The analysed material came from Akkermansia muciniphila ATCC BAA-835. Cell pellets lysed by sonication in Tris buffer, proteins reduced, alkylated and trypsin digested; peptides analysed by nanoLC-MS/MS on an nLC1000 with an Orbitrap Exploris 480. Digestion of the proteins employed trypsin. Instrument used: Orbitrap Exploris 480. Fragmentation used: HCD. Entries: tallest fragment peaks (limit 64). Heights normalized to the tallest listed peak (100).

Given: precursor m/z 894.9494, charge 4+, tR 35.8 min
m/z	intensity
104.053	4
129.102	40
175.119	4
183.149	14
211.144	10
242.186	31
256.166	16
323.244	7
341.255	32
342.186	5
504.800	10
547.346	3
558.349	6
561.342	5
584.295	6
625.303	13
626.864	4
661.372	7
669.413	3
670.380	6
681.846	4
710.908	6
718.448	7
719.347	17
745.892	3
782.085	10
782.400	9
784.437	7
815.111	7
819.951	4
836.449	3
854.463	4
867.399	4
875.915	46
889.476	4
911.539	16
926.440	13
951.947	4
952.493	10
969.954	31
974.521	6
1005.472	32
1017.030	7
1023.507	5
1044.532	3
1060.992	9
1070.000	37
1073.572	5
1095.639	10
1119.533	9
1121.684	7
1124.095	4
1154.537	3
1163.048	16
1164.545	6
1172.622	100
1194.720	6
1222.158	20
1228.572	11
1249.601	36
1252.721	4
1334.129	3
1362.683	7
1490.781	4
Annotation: 175.119 [y1 +R]; 558.349 [y4 +LNR]; 974.521 [y8]; 719.347 [y12^2]; 875.915 [y15^2 +PTD]; 926.440 [y16^2 +T]; 969.954 [y17^2 +S]; 1005.472 [y18^2 +A]; 1070.000 [y19^2 +E]; 1119.533 [y20^2 +V]; 1163.048 [y21^2 +S]; 1228.572 [y22^2 +M]; 669.413 [b6]; 911.539 [b8 +LE]; 504.800 [b9^2 +P]; 1121.684 [b10 +I]; 561.342 [b10^2]; 1252.721 [b11 +M]; 626.864 [b11^2]; 670.380 [b12^2 +S]; 784.437 [b14^2 +VE]; 819.951 [b15^2 +A]; 867.399 [y15-NH3^2]; 1060.992 [y19-H2O^2]; 1154.537 [y21-NH3^2]; 661.372 [b12-H2O^2]; 710.908 [b13-H2O^2]; 854.463 [b16-H2O^2]; 183.149 [internal PI-CO]; 211.144 [internal PI]; 342.186 [internal PIM]; 104.053 [Imm-M]
Best candidate: KAKPIMLEPIMSVEASTPTDYQGDIMGDLNRR
How sure: 0.90
Modifications: none | Calculated mass: 3575.7786 Da | Precursor mass error: -2.8 ppm | Explained intensity: 46% | Bond coverage: 15 of 31 | Observed mass: 3575.768 Da
Likely interfering peptide: LKVPTLEGAATIKLPEGTQNGMIFR/3 at m/z 895.50, with 242.186 [b2]; 341.255 [b3]; 1023.507 [y9]; 1194.720 [b12]; 1249.601 [y11]; 1362.683 [y12]; 1490.781 [y13]